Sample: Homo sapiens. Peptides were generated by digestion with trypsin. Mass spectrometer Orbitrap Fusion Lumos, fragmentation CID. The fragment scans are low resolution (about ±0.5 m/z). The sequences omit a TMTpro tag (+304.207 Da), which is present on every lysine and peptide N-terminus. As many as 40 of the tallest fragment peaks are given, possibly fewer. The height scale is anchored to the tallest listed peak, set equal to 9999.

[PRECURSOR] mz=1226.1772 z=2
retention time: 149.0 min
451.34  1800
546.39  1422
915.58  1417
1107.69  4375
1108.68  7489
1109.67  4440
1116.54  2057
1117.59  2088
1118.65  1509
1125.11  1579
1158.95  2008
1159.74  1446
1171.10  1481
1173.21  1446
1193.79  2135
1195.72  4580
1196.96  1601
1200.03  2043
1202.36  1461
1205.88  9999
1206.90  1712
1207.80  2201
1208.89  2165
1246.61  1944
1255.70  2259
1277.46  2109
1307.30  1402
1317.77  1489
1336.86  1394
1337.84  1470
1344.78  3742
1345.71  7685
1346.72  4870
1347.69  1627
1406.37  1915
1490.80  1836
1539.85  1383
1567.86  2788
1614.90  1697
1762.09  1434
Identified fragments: 451.34 -> y1; 1107.69 -> y7; 1116.54 -> b6; 1317.77 -> y9-H2O; 1344.78 -> b8
Putative peptide: YWLFSDEVPGLFIEK
Conf.: 0.90
Molecular formula: C107[13C]14H177N19[15N]4O30 | Calculated monoisotopic mass: 2450.3383 Da | Bonds covered: 3 of 14 | Protein: Tyrosine-protein kinase BAZ1B (BAZ1B, Q9UIG0) | Observed mass: 2450.340 Da | Stretches of unproven order: Y1-D6, E7-V8, P9-E14